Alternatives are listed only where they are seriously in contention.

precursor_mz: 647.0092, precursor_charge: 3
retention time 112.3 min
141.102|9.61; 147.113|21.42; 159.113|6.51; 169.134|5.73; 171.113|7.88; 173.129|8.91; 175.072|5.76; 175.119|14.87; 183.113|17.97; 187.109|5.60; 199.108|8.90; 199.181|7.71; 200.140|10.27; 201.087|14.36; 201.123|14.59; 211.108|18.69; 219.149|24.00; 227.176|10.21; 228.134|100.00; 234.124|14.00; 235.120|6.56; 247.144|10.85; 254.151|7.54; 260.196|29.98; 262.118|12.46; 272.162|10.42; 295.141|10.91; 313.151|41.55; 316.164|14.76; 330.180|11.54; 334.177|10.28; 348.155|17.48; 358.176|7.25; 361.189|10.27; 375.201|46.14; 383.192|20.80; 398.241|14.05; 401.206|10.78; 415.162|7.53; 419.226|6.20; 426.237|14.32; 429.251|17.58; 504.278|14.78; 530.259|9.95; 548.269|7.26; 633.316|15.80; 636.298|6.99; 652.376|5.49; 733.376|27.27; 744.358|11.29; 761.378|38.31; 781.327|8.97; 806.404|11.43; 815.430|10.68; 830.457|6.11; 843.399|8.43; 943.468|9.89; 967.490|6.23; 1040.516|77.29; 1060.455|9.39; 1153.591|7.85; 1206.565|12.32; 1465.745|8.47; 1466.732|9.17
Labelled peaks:
- 147.113: y1 +K
- 260.196: y2 +I
- 636.298: y5 +TC[+57.0215]D
- 806.404: y7 +AV
- 943.468: y8 +H
- 1040.516: y9 +P
- 1153.591: y10 +L
- 1465.745: y13 +PTN
- 733.376: y13(2+)
- 228.134: b2 +IN
- 375.201: b3 +F
- 211.108: b2-NH3
- 358.176: b3-NH3
- 200.140: a2
- 254.151: internal AVT-H2O
- 272.162: internal AVT
- 295.141: internal PTN-H2O
- 313.151: internal PTN
- 361.189: internal NFV
- 426.237: internal PTNL
Best hit: INFVPTNLPHAVTC[+57.0215]DIK (prob. 99%)
Elemental formula: C87H139N23O25S
Theoretical neutral mass: 1938.0033 Da
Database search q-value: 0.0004
Cleavage: one end was not made by the enzyme
Residues whose order the peaks leave open: I1-N2, P5-N7, A11-V12, T13-D15

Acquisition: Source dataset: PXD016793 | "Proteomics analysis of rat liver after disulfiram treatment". Source species: Rattus norvegicus. The study asks how long-term dietary disulfiram changes the liver proteome in relation to its anti-obesity effects. Male Sprague-Dawley rats were fed standard diet alone or supplemented with a low or high dose of disulfiram for 12 weeks (8 per group). Livers were analysed by label-free proteomics. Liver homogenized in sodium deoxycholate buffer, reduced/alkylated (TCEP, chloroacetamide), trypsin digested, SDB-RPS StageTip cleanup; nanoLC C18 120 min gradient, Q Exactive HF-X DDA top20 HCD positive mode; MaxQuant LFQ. Digested with trypsin. Dissociation method: HCD.